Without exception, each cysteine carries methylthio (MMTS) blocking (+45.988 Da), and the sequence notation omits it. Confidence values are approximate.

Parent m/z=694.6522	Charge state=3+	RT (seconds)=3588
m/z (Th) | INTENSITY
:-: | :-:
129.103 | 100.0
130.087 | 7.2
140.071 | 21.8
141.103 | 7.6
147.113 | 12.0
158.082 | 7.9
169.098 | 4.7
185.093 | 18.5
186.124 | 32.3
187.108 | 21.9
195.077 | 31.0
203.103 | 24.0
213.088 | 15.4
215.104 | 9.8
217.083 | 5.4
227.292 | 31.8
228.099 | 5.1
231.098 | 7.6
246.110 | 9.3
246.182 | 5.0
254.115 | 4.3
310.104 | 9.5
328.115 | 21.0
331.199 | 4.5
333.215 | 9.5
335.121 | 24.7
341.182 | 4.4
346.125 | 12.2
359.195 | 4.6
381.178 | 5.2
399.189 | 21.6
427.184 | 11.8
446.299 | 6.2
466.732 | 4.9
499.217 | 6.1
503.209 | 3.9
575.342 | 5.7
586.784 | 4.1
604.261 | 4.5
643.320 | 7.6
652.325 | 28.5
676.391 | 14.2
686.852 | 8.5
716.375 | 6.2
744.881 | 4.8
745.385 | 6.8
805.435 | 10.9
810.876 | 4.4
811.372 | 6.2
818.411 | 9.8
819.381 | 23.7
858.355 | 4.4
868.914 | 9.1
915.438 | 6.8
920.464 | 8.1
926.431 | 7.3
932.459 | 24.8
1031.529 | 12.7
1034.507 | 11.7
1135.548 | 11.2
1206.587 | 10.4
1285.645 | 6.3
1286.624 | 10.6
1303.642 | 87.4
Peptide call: ETDVCGKPATNDETELSVK
Confidence: almost certain
Modifications: only the fixed ones
Molecular formula: C84H140N22O35S2
Precursor mass error: +2.6 ppm
Share of listed intensity explained: 70%
Cleavages seen: 17 of 18
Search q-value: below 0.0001
Precursor neutral mass: 2080.935 Da
Residues the ladder does not order: E1-T2
Ion assignments: y1-H2O at 129.10; y1-NH3 at 130.09; int PA-CO at 141.10; y1 at 147.11; int PA at 169.10; int GK at 186.12; int SV at 187.11; a2 at 203.10; b2-H2O at 213.09; int DV at 215.10; int TD at 217.08; b2 at 231.10; y2 at 246.18; b3-H2O at 328.12; y3 at 333.22; int CGK at 335.12; b3 at 346.13; b4-H2O at 427.18; y4 at 446.30; int PATND at 499.22; y5 at 575.34; y12-H2O²⁺ at 643.32; y12²⁺ at 652.33; y6 at 676.39; y13²⁺ at 716.38; y14²⁺ at 744.88; y14²⁺ 13C at 745.39; y7 at 805.44; y15-NH3²⁺ at 810.88; y15-NH3²⁺ 13C at 811.37; y15²⁺ at 819.38; b8-H2O at 858.36; y16²⁺ at 868.91; y8 at 920.46; y17²⁺ at 926.43; y9 at 1034.51; y10 at 1135.55; y11 at 1206.59; y12-NH3 at 1286.62; y12 at 1303.64

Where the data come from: The material is from Arabidopsis thaliana. The sample was digested using trypsin. The mass spectrometer used was Orbitrap Exploris 480, with HCD as the fragmentation method.